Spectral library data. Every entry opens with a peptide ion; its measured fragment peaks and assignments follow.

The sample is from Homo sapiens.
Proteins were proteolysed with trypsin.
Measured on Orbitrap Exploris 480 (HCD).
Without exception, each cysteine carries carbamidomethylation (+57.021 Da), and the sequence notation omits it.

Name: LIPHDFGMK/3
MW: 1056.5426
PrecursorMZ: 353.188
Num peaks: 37
120.081 35 imm F
129.103 31 y1-H2O
130.087 47 y1-NH3
136.077 8
147.113 46 y1
162.104 13
166.062 26
199.181 100 a2
207.125 19 internal PH-CO
226.685 28
226.716 13
228.548 7
235.120 67 internal PH
253.093 24 internal HD
278.153 12 y2
295.183 7
320.127 25 internal DFG
335.179 18 y3
350.145 12 internal PHD
366.378 7
367.670 70 y6²⁺
372.662 11
382.149 11
400.164 8 internal HDF
416.196 34 y7²⁺
457.186 17 internal HDFG
482.245 39 y4
492.299 10
512.230 13
554.242 22
564.332 8
581.355 12
588.223 17
597.273 48 y5
609.275 11
685.285 9
734.327 50 y6
Conf.: 99%

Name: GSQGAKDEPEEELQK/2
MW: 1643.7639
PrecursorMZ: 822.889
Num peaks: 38
129.066 21 internal GA
129.103 83 y1-H2O
130.088 34 y1-NH3
139.958 23
147.114 23 y1
160.248 22
179.433 22
226.688 44
234.391 19
242.153 30 internal LQ
257.162 48 y2-H2O
258.147 63 y2-NH3
275.174 41 y2
330.146 33 b4
373.182 22
388.258 56 y3
406.712 23
485.189 34 internal EPEE
517.293 26 y4
564.743 30 b11²⁺
576.117 23
629.269 27 b12²⁺
644.299 30 b7
658.511 20
773.343 84 b8
774.362 33
813.869 25 parent-H2O²⁺
855.934 26
870.139 24
872.442 100 y7
1001.489 29 y8
1033.249 29
1116.490 46 y9
1257.518 63 b12
1258.550 30
1370.618 60 b13
1372.660 46 y12
1373.689 27
Conf.: 99%

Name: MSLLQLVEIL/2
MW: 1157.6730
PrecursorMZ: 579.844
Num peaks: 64
120.081 20
132.102 100 y1
166.087 14
185.165 27 internal LV-CO
191.087 8 a2
197.130 32
199.182 10
201.071 12 b2-H2O
201.124 29 internal SL
213.161 30 internal LV
214.157 9 internal LQ-CO
215.141 54 internal EI-CO
219.081 15 b2
225.125 16 internal EI-H2O
226.699 17
227.178 8 y2-H2O
229.118 37 internal VE
242.152 43 internal LQ
243.136 13 internal EI
245.187 64 y2
279.171 12
287.159 10
296.198 13 internal SLL-H2O
314.155 51 b3-H2O
314.208 16 internal SLL
324.193 8 internal LVE-H2O
332.165 35 b3
339.204 10
341.220 9 internal QLV
342.205 36 internal LVE
355.234 33 internal LLQ
409.284 9
417.254 9 a4
424.257 25
442.271 13 internal SLLQ
443.200 8
445.249 23 b4
453.239 11
462.278 7
468.323 10 internal LLQL
470.268 9
537.346 26
555.361 12
556.282 15 b5-NH3
567.392 9
573.310 52 b5
636.412 12
641.377 11
649.818 8
652.390 7
658.406 7
668.012 8
668.383 10 b6-H2O
669.375 15 b6-NH3
672.384 9
686.395 71 b6
698.333 7
754.880 11
766.497 7
767.456 7 b7-H2O
768.447 10 b7-NH3
783.451 11
785.467 19 b7
914.515 16 b8
Conf.: 99%

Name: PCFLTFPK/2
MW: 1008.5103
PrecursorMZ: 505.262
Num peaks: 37
120.081 40 imm F
129.092 6
129.103 23 y1-H2O
130.087 13 y1-NH3
147.114 22 y1
164.827 6
167.082 8
179.748 6
188.708 7
226.156 24 y2-H2O
226.686 12
226.709 9
230.096 46 a2
244.166 100 y2
245.129 6 internal FP
258.092 58 b2
280.112 11 internal CF-CO
308.109 16 internal CF
314.149 12
340.829 7
344.197 15 internal FLT-H2O
362.210 11 internal FLT
391.237 18 y3
405.160 29 b3
490.250 6 a4
492.284 13 y4
518.245 10 b4
522.245 8
601.285 12 b5-H2O
605.374 17 y5
619.293 7 b5
748.355 9 b6-H2O
749.346 8
752.436 33 y6
824.644 7
912.467 34 y7
942.471 7
Conf.: 99%

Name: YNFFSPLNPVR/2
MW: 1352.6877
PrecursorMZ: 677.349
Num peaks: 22
120.082 28 imm F
124.866 16
136.076 70 imm Y
175.121 18 y1
226.076 16
226.710 25
233.093 21
261.088 18 b2-NH3
278.115 93 b2
348.215 17 y6²⁺
354.210 20 y3-NH3
371.243 20 y3
380.161 14
380.605 15
506.229 15
695.416 100 y6
782.452 79 y7
929.528 54 y8
1076.590 43 y9
1077.624 20
1177.107 19
1364.062 19
Conf.: 99%